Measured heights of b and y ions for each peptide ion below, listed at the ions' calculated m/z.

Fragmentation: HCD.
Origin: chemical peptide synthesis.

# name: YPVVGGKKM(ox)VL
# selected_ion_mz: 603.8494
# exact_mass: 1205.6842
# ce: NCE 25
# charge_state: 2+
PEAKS
231.170 (I=6) (y2+)
261.123 (I=32) (b2+)
360.192 (I=39) (b3+)
378.206 (I=3) (y3+)
424.257 (I=4) (y8++)
459.260 (I=27) (b4+)
473.791 (I=23) (y9++)
488.768 (I=12) (b9++)
506.301 (I=13) (y4+)
516.282 (I=5) (b5+)
522.318 (I=100) (y10++)
538.302 (I=71) (b10++)
691.417 (I=6) (y6+)
701.398 (I=3) (b7+)
748.439 (I=59) (y7+)
829.493 (I=11) (b8+)
847.507 (I=52) (y8+)
946.575 (I=37) (y9+)
1043.628 (I=4) (y10+)
END

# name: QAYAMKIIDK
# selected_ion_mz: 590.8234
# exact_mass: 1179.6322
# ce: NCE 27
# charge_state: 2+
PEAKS
147.113 (I=52) (y1+)
200.103 (I=49) (b2+)
262.140 (I=56) (y2+)
363.166 (I=32) (b3+)
375.224 (I=28) (y3+)
409.744 (I=14) (y7++)
434.203 (I=7) (b4+)
488.308 (I=25) (y4+)
491.276 (I=45) (y8++)
517.771 (I=14) (b9++)
526.794 (I=22) (y9++)
565.244 (I=4) (b5+)
616.403 (I=35) (y5+)
693.339 (I=3) (b6+)
747.443 (I=47) (y6+)
806.423 (I=8) (b7+)
818.480 (I=56) (y7+)
919.507 (I=8) (b8+)
981.544 (I=100) (y8+)
1034.534 (I=16) (b9+)
1052.581 (I=21) (y9+)
END

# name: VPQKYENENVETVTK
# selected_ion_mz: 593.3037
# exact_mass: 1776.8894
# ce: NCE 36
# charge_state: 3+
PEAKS
147.113 (I=37) (y1+)
197.128 (I=12) (b2+)
248.160 (I=100) (y2+)
325.187 (I=4) (b3+)
338.697 (I=2) (y6++)
347.229 (I=28) (y3+)
448.277 (I=57) (y4+)
453.282 (I=4) (b4+)
494.740 (I=4) (b8++)
551.762 (I=8) (b9++)
577.319 (I=83) (y5+)
663.315 (I=2) (y11++)
676.388 (I=45) (y6+)
727.362 (I=15) (y12++)
745.388 (I=9) (b6+)
765.875 (I=2) (b13++)
790.430 (I=42) (y7+)
839.918 (I=11) (y14++)
859.431 (I=4) (b7+)
919.473 (I=11) (y8+)
988.473 (I=6) (b8+)
1033.516 (I=11) (y9+)
1102.516 (I=6) (b9+)
1162.559 (I=12) (y10+)
1325.622 (I=16) (y11+)
1453.717 (I=6) (y12+)
END

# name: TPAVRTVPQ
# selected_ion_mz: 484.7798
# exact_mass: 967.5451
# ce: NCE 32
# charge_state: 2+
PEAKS
147.076 (I=14) (y1+)
199.108 (I=12) (b2+)
244.129 (I=100) (y2+)
270.145 (I=5) (b3+)
313.685 (I=2) (b6++)
363.219 (I=5) (b7++)
411.745 (I=3) (b8++)
434.256 (I=27) (y8++)
525.314 (I=4) (b5+)
600.346 (I=8) (y5+)
626.362 (I=10) (b6+)
699.415 (I=17) (y6+)
725.430 (I=49) (b7+)
770.452 (I=51) (y7+)
867.505 (I=13) (y8+)
END

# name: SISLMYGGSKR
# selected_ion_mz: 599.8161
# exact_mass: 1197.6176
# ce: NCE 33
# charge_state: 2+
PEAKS
175.119 (I=16) (y1+)
201.123 (I=60) (b2+)
288.155 (I=36) (b3+)
303.214 (I=2) (y2+)
334.180 (I=6) (y6++)
390.246 (I=2) (y3+)
399.700 (I=14) (y7++)
401.239 (I=10) (b4+)
447.267 (I=8) (y4+)
456.242 (I=9) (y8++)
499.758 (I=46) (y9++)
504.289 (I=58) (y5+)
532.280 (I=3) (b5+)
556.300 (I=4) (y10++)
667.352 (I=100) (y6+)
798.393 (I=84) (y7+)
911.477 (I=23) (y8+)
998.509 (I=92) (y9+)
END

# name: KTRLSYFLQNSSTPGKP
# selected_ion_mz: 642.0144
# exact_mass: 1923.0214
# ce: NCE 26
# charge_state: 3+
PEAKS
116.071 (I=100) (y1+)
244.166 (I=10) (y2+)
301.187 (I=8) (y3+)
398.240 (I=78) (y4+)
448.753 (I=38) (b7++)
458.230 (I=8) (y9++)
499.287 (I=12) (y5+)
505.295 (I=75) (b8++)
514.772 (I=5) (y10++)
569.324 (I=58) (b9++)
586.320 (I=20) (y6+)
626.346 (I=45) (b10++)
669.862 (I=25) (b11++)
673.352 (I=35) (y7+)
713.378 (I=22) (b12++)
749.430 (I=10) (b6+)
763.902 (I=90) (b13++)
787.394 (I=68) (y8+)
812.428 (I=8) (b14++)
840.939 (I=45) (b15++)
896.499 (I=40) (b7+)
904.986 (I=75) (b16++)
915.453 (I=28) (y9+)
1009.583 (I=28) (b8+)
1028.537 (I=8) (y10+)
END